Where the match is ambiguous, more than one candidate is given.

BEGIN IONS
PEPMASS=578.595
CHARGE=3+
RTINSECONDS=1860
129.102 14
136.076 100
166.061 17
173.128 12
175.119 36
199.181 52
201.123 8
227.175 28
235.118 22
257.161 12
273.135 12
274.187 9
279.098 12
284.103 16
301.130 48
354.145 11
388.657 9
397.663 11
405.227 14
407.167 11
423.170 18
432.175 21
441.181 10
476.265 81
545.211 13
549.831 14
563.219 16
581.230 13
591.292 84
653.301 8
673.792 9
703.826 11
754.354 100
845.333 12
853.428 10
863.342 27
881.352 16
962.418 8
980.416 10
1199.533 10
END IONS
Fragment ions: y1 +R at 175.119; y2 +V at 274.187; y3 +M at 405.227; y4 +A at 476.265; y5 +D at 591.292; y6 +Y at 754.354; y7 +V at 853.428; y11 at 1199.533; b2 +YH at 301.130; b6++ at 354.145; b7++ +S at 397.663; b8 +S at 881.352; b8++ at 441.181; b9 +V at 980.416; y2-NH3 at 257.161; b7-H2O++ at 388.657; b8-H2O at 863.342; b8-H2O++ at 432.175; b9-H2O at 962.418; a2 at 273.135; HP internal at 235.118; YD internal at 279.098; PHGD internal at 407.167; PHGDSS internal at 581.230; Y immonium at 136.076
What it could be: {"YHPHGDSSVYDAMVR": 0.99}
Theoretical neutral mass: 1732.7628 Da
Bonds covered: 11 of 14
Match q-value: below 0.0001
Protein: DNA gyrase subunit A (gyrA, Q1DE91)

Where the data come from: Species: Myxococcus xanthus DK 1622. Sample conditions: strain: DK1622 derivative. Proteins were cut into peptides with trypsin. Measurements were performed with Q Exactive as the instrument.